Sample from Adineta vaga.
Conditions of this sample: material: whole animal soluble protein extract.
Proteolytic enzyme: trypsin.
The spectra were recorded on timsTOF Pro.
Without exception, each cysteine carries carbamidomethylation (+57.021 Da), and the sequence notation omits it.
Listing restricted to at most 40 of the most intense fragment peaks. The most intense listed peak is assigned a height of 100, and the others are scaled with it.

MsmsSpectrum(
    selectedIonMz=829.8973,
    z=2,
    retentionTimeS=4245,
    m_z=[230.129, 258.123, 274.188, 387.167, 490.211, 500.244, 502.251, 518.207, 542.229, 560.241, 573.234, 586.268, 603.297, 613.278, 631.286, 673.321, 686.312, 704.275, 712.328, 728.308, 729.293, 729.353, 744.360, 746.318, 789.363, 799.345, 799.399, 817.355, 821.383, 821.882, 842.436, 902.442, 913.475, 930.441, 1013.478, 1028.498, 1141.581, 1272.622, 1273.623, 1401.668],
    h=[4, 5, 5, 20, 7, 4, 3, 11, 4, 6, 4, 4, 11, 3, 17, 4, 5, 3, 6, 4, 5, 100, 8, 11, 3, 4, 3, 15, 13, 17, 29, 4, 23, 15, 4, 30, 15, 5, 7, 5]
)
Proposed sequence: WAEMLDALPENDVR, probability 0.99
Mods: none
Formula: C72H111N19O24S
Calculated monoisotopic mass: 1657.7770 Da
Matched intensity: 87%
Bond coverage: 8 of 13
Precursor neutral mass: 1657.780 Da
Annotated peaks:
274.188 → y2
729.353 → y6
842.436 → y7
913.475 → y8
1028.498 → y9
1141.581 → y10
1272.622 → y11
1401.668 → y12
258.123 → b2
387.167 → b3
518.207 → b4
631.286 → b5
746.318 → b6
817.355 → b7
930.441 → b8
712.328 → y6-NH3
613.278 → b5-H2O
728.308 → b6-H2O
799.345 → b7-H2O
230.129 → a2
490.211 → a4
603.297 → a5
789.363 → a7
902.442 → a8
821.383 → prec-NH3 2+
821.882 → prec-NH3 2+ 13C
1273.623 → y11 13C